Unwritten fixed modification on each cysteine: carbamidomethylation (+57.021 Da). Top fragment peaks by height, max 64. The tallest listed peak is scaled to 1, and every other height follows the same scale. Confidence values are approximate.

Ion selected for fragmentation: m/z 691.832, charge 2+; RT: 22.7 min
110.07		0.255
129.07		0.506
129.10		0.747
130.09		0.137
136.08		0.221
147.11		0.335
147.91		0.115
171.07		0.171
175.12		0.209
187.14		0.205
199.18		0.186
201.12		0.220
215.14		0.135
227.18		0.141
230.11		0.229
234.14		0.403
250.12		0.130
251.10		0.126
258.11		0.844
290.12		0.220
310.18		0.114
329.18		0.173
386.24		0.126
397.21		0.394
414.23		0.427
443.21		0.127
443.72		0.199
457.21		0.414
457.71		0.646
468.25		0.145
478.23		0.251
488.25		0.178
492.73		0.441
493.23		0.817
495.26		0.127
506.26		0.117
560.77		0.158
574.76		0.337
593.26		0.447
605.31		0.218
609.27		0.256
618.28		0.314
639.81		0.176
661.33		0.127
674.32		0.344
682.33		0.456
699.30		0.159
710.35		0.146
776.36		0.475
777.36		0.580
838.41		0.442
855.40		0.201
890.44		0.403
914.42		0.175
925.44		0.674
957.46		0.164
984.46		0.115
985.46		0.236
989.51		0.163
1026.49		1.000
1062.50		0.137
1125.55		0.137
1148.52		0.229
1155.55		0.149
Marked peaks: y1 at 147.11, y2 at 310.18, y4 at 495.26, y6 at 710.35, y8 at 838.41, y9 at 925.44, y10 at 1026.49, y11 at 1125.55, b2 at 129.07, b3 at 258.11, y1-H2O at 129.10, y1-NH3 at 130.09, y4-NH3 at 478.23, a3 at 230.11, Y immonium at 136.08
Rank 1: GAEVTSGANTNAYK
Estimated probability: 0.99
Modifications: none
Formula: C57H91N17O23
Backbone bonds with an ion: 9 of 13
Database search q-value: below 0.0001
Taxon: Sulfurospirillum multivorans
Residues whose order the peaks leave open: G1-A2, G7-A8, N9-T10, N11-A12
Probably mixed in: VREEFDHAYSK, charge 2, m/z 690.83; its peaks: y2 at 234.14, y3 at 397.21, y4 at 468.25, y5 at 605.31, b5 at 661.33, b6 at 776.36, b8 at 984.46

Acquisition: Species listed for the study: Sulfurospirillum multivorans and Sulfurospirillum cavolei NBRC 109482. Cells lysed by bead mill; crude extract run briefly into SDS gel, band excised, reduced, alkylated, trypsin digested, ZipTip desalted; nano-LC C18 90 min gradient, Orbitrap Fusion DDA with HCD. Recorded for this sample: material: cells; extract: crude extract, short SDS gel cleanup. The protease used was trypsin. Instrument and fragmentation method: Orbitrap Fusion, HCD.